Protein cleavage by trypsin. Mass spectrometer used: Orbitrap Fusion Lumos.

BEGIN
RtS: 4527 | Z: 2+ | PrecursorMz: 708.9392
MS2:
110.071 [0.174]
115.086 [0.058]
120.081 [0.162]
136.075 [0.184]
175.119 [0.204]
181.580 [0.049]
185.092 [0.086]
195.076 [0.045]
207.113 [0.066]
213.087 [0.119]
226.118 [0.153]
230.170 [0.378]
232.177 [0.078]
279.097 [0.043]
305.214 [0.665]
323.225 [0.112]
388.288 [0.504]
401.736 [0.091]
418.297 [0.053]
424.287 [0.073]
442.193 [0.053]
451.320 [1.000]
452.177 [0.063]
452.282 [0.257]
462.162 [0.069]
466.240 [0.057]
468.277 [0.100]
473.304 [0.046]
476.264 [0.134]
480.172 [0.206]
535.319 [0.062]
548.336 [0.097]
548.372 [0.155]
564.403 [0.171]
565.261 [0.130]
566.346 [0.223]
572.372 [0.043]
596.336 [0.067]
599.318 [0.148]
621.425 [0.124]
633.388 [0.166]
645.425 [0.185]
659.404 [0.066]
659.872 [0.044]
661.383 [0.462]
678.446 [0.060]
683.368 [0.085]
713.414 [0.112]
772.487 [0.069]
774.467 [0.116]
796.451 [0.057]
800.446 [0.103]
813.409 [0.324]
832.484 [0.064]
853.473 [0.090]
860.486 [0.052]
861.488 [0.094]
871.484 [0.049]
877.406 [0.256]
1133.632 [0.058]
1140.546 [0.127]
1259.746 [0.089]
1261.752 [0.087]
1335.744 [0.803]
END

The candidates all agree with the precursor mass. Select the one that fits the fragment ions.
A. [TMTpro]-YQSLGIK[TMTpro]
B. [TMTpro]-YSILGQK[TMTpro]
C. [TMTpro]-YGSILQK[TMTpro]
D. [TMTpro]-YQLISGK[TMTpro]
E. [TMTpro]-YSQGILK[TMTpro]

Answer: A
Tally of matched b and y ions: 8 for A, 2 for B, 2 for C, 3 for D and 5 for E.

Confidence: almost certain
Marked peaks: y1 at 451.320 | y2 at 564.403 | y3 at 621.425 | b1 at 468.277 | b2 at 596.336 | b3 at 683.368 | b4 at 796.451 | b5 at 853.473 | immonium Y at 136.075 | tag ion at 305.214